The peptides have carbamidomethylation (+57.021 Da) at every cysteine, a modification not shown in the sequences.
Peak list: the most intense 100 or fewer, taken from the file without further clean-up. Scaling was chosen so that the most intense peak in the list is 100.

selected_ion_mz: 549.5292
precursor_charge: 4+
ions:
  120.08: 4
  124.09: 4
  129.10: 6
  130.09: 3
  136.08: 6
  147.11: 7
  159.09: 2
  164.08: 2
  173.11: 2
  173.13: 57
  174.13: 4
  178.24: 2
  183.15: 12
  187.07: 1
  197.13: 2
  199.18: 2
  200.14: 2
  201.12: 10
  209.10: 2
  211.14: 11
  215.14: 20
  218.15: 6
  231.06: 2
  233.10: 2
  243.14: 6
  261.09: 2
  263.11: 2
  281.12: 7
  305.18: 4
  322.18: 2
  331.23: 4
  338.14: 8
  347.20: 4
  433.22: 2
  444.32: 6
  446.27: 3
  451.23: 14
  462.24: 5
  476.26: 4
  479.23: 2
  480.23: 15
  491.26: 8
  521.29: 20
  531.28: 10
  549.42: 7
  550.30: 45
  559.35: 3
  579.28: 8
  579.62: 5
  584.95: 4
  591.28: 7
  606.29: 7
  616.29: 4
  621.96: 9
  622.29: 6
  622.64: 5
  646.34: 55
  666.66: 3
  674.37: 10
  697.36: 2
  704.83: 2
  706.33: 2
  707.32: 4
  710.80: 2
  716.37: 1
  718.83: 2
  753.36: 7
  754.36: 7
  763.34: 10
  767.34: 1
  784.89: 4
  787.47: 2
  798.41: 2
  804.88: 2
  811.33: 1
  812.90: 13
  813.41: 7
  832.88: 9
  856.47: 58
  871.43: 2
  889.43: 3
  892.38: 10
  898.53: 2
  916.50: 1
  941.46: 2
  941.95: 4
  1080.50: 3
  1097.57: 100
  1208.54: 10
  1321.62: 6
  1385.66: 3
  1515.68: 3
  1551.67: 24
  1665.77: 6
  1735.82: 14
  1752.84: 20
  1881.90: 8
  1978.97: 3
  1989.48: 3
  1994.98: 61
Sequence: SLLEQGHDRQDELN[+0.9840]DLLAK
Estimated confidence: very high
Mods: deamidation on N14
Formula: C92H151N27O35
Theoretical neutral mass: 2194.0866 Da
Precursor error: +0.5 ppm
Explained intensity: 27%
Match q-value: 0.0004
Protein: Laminin subunit gamma-1 (LOC113499965, A0A7E5W6Z5)
Position in protein: 1341-1359
Measured neutral mass: 2194.088 Da
Peak annotations: 147.11 [y1]; 218.15 [y2]; 331.23 [y3]; 444.32 [y4]; 559.35 [y5]; 674.37 [y6]; 787.47 [y7]; 916.50 [y8]; 812.90 [y14++]; 1752.84 [y15]; 584.95 [y15+++]; 1881.90 [y16]; 941.46 [y16++]; 1994.98 [y17]; 201.12 [b2]; 704.83 [b12++]; 129.10 [y1-H2O]; 130.09 [y1-NH3]; 200.14 [y2-H2O]; 1735.82 [y15-NH3]; 173.13 [a2]; 174.13 [a2 isotope]

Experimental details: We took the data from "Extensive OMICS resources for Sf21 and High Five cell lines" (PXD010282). Species listed for the study: Spodoptera frugiperda and Trichoplusia ni. Sample conditions: strain: High Five; material: cells; extract: tryptic peptides, high pH reversed-phase prefractionated; method: MaxQuant Andromeda peak list, HCD FTMS. The protein sample was treated with trypsin for digestion. Where isotope peaks gave a fragment's charge, it was converted to its singly charged m/z.